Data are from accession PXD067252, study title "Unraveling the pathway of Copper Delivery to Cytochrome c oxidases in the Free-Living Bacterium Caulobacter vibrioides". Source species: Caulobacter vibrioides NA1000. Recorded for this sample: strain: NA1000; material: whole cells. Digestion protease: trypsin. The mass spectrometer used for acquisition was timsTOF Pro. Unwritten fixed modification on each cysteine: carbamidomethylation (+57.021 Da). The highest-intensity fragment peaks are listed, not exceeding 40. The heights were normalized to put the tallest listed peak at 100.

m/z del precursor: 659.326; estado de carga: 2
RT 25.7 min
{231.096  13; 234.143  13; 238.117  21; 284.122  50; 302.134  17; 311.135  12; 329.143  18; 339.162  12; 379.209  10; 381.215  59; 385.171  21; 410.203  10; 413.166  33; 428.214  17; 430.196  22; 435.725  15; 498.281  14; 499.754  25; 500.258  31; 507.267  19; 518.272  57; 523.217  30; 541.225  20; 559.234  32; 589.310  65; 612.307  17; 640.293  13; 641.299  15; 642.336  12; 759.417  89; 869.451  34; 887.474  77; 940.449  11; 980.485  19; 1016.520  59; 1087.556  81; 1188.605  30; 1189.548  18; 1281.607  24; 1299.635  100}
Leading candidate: ETAEQVAAHFSK (confidence 99%)
PTMs: none | Formula: C57H88N16O20 | Monoisotopic mass: 1316.6361 Da | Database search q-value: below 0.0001 | From protein: Phosphohistidine phosphatase SixA (sixA, A0A0H3C5R5) | Order not fixed by the main ion series: V6-A7, S11-K12
Annotated peaks: 231.096 (b2) | 234.143 (y2) | 284.122 (b3-H2O) | 302.134 (b3) | 379.209 (internal-VAAH) | 381.215 (y3) | 413.166 (b4-H2O) | 428.214 (internal-AEQV) | 430.196 (internal-TAEQ) | 435.725 (y8-NH3 2+) | 499.754 (y9-H2O 2+) | 500.258 (y4-H2O) | 518.272 (y4) | 541.225 (b5-H2O) | 559.234 (b5) | 589.310 (y5) | 640.293 (b6-H2O) | 642.336 (y6-H2O) | 759.417 (y7) | 869.451 (y8-H2O) | 887.474 (y8) | 1016.520 (y9) | 1087.556 (y10) | 1188.605 (y11)